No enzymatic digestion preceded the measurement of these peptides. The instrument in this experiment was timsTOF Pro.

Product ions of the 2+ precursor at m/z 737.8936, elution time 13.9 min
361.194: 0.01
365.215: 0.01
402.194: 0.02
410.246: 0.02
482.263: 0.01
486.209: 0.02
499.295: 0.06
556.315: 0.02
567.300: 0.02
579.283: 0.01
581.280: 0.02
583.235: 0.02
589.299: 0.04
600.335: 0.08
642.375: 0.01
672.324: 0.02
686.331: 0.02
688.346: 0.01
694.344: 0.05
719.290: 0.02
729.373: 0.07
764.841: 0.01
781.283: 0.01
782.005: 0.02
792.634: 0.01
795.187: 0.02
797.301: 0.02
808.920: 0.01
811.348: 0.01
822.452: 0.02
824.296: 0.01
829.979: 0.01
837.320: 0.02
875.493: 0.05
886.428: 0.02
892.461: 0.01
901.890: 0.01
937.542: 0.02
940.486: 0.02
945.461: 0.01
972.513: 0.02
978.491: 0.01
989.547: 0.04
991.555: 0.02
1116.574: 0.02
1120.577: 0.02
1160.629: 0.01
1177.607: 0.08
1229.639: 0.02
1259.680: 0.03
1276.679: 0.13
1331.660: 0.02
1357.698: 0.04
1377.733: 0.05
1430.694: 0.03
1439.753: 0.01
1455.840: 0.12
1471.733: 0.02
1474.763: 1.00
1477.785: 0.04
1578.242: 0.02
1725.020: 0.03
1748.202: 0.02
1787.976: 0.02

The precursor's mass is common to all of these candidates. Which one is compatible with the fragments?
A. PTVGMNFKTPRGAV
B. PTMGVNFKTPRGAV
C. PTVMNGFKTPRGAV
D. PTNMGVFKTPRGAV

Selected: A, PTVGMNFKTPRGAV. Matching b and y ions: 10 for A, 8 for B, 8 for C and 7 for D.

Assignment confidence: 99%
Annotation: 482.263 = y5-NH3; 499.295 = y5; 589.299 = y11^2+; 600.335 = y6; 729.373 = p-NH3^2+; 875.493 = y8; 972.513 = y9-NH3; 989.547 = y9; 1120.577 = y10; 1177.607 = y11; 1229.639 = b11; 1276.679 = y12; 1357.698 = b13; 1377.733 = y13